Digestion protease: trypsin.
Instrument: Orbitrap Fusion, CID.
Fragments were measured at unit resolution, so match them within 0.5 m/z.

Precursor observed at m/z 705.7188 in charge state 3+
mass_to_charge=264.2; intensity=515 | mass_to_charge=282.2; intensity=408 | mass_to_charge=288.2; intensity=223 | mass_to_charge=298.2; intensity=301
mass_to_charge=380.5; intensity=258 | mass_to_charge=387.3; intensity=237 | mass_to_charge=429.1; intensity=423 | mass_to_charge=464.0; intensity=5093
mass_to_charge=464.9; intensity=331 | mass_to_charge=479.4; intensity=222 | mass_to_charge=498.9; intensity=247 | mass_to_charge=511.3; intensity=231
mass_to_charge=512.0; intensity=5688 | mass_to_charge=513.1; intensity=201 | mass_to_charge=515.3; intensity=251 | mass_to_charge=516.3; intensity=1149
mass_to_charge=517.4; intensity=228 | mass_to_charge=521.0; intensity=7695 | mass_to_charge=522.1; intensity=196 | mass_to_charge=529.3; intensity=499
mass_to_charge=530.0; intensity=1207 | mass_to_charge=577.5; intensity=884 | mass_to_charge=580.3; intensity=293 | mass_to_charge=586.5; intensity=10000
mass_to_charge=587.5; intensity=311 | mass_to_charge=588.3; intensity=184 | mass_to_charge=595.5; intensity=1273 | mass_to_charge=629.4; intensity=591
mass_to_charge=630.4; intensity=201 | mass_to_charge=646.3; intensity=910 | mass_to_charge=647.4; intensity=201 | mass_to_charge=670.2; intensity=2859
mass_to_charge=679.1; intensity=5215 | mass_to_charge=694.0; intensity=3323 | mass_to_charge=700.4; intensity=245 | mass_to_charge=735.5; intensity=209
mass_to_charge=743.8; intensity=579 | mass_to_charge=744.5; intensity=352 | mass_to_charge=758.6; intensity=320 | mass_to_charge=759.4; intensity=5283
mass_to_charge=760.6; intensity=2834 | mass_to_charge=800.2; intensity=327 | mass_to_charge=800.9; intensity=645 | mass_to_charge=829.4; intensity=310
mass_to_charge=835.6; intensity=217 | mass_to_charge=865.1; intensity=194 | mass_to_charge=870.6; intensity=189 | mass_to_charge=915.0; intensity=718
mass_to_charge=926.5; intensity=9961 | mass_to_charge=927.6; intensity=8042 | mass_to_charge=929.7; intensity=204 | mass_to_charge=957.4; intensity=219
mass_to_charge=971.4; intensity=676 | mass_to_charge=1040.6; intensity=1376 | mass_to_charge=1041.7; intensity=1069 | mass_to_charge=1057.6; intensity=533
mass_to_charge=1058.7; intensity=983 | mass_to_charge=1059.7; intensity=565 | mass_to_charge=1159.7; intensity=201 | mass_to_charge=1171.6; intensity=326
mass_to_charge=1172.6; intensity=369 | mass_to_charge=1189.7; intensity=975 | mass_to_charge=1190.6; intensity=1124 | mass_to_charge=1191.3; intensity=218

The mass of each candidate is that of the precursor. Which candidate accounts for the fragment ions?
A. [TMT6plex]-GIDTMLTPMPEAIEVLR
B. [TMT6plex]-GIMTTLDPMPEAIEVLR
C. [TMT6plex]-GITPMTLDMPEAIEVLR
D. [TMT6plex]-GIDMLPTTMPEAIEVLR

Answer: D ([TMT6plex]-GIDMLPTTMPEAIEVLR). Matching b and y ions: 16 for A, 14 for B, 17 for C and 20 for D.

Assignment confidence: 99%
Peak assignments: 288.2 -> y2, 387.3 -> y3, 464.0 -> y8++, 515.3 -> b3, 516.3 -> y4, 517.4 -> y4 isotope, 521.0 -> b8-H2O++, 529.3 -> y9++, 530.0 -> b8++, 586.5 -> b9-H2O++, 595.5 -> b9++, 629.4 -> y5, 646.3 -> b4, 647.4 -> b4 isotope, 670.2 -> y12-H2O++ or y12-NH3++, 679.1 -> y12++, 700.4 -> y6, 759.4 -> b5, 829.4 -> y7, 926.5 -> y8, 957.4 -> b7, 1040.6 -> b8-H2O, 1041.7 -> b8-H2O isotope, 1057.6 -> y9, 1058.7 -> b8, 1059.7 -> b8 isotope, 1171.6 -> b9-H2O, 1189.7 -> b9